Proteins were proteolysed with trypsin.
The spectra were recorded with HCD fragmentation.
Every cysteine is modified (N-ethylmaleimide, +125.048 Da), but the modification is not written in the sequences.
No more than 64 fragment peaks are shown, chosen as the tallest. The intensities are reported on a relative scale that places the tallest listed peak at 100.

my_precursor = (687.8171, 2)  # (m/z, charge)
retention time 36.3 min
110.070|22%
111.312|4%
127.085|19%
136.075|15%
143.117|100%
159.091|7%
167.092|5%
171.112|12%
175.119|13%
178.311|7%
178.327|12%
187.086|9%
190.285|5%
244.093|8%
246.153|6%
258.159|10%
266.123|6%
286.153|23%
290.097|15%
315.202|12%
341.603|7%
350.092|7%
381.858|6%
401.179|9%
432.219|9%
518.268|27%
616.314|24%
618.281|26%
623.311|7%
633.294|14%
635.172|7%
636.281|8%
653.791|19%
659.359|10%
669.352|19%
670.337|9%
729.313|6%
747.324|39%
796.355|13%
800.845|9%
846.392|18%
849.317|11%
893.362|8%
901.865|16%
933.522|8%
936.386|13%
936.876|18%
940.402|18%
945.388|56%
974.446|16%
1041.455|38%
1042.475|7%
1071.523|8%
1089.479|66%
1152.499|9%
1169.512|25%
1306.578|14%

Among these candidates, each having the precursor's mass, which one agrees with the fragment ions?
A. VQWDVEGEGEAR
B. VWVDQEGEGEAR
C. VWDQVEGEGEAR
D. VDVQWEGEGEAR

VWDQVEGEGEAR, labeled C. b and y ions matched to peaks: 6 for A, 7 for B, 10 for C and 5 for D.

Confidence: 0.99
Annotation:
y10	1089.48
y7	747.32
y6	618.28
b2	286.15
y8	846.39
y9	974.45
b7-18	796.36
y1	175.12
a2	258.16
b3	401.18
y4	432.22
GEG internal	244.09
immonium W	159.09
y7-18	729.31
y2	246.15